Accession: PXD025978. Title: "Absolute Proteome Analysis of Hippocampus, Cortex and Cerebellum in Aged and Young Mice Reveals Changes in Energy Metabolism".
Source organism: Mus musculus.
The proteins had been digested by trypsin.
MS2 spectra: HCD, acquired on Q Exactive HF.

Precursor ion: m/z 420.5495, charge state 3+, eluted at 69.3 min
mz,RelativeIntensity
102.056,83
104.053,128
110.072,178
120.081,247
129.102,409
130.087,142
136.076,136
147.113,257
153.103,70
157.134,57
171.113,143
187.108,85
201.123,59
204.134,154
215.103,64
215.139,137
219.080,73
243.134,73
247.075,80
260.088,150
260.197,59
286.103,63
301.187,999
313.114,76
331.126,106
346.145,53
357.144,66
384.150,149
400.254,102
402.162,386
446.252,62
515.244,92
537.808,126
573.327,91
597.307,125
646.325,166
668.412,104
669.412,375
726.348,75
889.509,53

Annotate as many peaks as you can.
M immonium 104.053, y1-H2O+ 129.102, y1-NH3+ 130.087, y1+ 147.113, y2-NH3+ 187.108, y2+ 204.134, int. VD 215.103, int. DM-CO 219.080, int. DM 247.075, b3+ 260.088, y3+ 301.187, b4-H2O+ 313.114, b4+ 331.126, int. VDM 346.145, b5-H2O+ 384.150, y4+ 400.254, b5+ 402.162, b6+ 515.244, y6+ 646.325

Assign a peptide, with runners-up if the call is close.
1. SGDAAIVDMVPGK 0.99